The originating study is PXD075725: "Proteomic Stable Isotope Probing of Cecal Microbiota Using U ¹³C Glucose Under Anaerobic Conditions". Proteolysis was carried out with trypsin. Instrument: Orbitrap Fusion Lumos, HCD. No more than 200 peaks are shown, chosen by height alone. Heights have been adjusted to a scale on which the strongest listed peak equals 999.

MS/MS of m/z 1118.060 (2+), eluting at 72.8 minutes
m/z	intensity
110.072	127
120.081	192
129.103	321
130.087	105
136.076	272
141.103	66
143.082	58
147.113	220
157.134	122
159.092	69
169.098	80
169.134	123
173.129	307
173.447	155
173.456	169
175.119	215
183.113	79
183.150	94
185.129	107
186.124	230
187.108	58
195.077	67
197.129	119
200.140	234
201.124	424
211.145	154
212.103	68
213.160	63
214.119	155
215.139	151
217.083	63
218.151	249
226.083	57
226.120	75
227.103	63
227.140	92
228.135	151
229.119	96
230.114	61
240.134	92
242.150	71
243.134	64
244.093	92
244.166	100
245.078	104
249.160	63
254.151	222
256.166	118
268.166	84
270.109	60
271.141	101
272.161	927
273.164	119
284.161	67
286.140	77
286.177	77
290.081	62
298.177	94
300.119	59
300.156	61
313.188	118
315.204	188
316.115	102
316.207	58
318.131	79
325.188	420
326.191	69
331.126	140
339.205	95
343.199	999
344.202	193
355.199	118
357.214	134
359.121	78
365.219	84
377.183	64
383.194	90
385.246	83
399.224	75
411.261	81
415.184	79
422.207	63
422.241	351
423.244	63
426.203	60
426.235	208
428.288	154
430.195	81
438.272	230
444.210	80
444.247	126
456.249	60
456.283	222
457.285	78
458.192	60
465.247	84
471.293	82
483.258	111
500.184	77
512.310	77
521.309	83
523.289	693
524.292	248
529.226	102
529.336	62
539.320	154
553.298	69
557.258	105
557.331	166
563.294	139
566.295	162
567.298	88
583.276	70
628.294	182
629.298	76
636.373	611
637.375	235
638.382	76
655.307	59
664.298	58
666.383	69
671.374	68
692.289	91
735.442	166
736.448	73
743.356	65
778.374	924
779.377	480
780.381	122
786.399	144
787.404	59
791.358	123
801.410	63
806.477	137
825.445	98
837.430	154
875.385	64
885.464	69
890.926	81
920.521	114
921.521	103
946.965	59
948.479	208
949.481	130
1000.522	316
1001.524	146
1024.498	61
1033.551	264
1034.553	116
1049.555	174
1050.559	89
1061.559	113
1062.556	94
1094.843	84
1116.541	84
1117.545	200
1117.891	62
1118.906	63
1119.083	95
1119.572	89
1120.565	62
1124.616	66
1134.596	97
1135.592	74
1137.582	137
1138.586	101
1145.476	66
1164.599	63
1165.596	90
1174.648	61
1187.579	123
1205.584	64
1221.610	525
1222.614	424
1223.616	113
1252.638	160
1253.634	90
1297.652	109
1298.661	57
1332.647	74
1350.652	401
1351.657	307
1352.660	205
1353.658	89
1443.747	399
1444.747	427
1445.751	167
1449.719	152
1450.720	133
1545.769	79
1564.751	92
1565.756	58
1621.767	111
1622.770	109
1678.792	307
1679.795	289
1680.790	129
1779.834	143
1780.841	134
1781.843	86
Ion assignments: 147.113 -> y1 +K | 218.151 -> y2 +A | 365.219 -> y3 +F | 422.241 -> y4 +G | 523.289 -> y5 +T | 636.373 -> y6 +I | 735.442 -> y7 +V | 806.477 -> y8 +A | 920.521 -> y9 +N | 1049.555 -> y10 +E | 1164.599 -> y11 +D | 1221.610 -> y12 +G | 1350.652 -> y13 +E | 1449.719 -> y14 +V | 1564.751 -> y15 +D | 1621.767 -> y16 +G | 1678.792 -> y17 +G | 1779.834 -> y18 +T | 946.965 -> y19^2 +L | 201.124 -> b2 +SL | 272.161 -> b3 +A | 343.199 -> b4 +A | 456.283 -> b5 +L | 557.331 -> b6 +T | 671.374 -> b8 +GG | 786.399 -> b9 +D | 885.464 -> b10 +V | 129.103 -> y1-H2O | 130.087 -> y1-NH3 | 200.140 -> y2-H2O | 1332.647 -> y13-H2O | 183.113 -> b2-H2O | 254.151 -> b3-H2O | 325.188 -> b4-H2O | 438.272 -> b5-H2O | 539.320 -> b6-H2O | 173.129 -> a2 | 244.166 -> a3 | 315.204 -> a4 | 428.288 -> a5 | 529.336 -> a6 | 143.082 -> int(AA) | 157.134 -> int(LA-CO) | 185.129 -> int(LA) | 197.129 -> int(LT-H2O) | 213.160 -> int(VI) | 215.139 -> int(LT) | 217.083 -> int(DE-CO) | 226.083 -> int(EN-H2O) | 229.119 -> int(VE) | 244.093 -> int(EN) | 245.078 -> int(DE) | 256.166 -> int(LAA) | 268.166 -> int(ALT-H2O) | 286.140 -> int(VEG) | 286.177 -> int(ALT) | 331.126 -> int(TGGD) | 357.214 -> int(AALT) | 359.121 -> int(DEN) | 377.183 -> int(TGFA) | 385.246 -> int(AVIT) | 120.081 -> immonium F | 273.164 -> b3+i | 316.207 -> a4+i | 326.191 -> b4-H2O+i | 344.202 -> b4+i | 423.244 -> y4+i | 457.285 -> b5+i | 524.292 -> y5+i | 637.375 -> y6+i | 638.382 -> y6+2i | 736.448 -> y7+i | 787.404 -> b9+i | 921.521 -> y9+i | 1050.559 -> y10+i | 1165.596 -> y11+i | 1222.614 -> y12+i | 1223.616 -> y12+2i | 1351.657 -> y13+i | 1352.660 -> y13+2i | 1353.658 -> y13+3i | 1450.720 -> y14+i | 1565.756 -> y15+i | 1622.770 -> y16+i | 1679.795 -> y17+i | 1680.790 -> y17+2i | 1780.841 -> y18+i | 1781.843 -> y18+2i
Top hit: SLAALTGGDVEGDENAVITGFAK 99%
Intensity explained: 55%
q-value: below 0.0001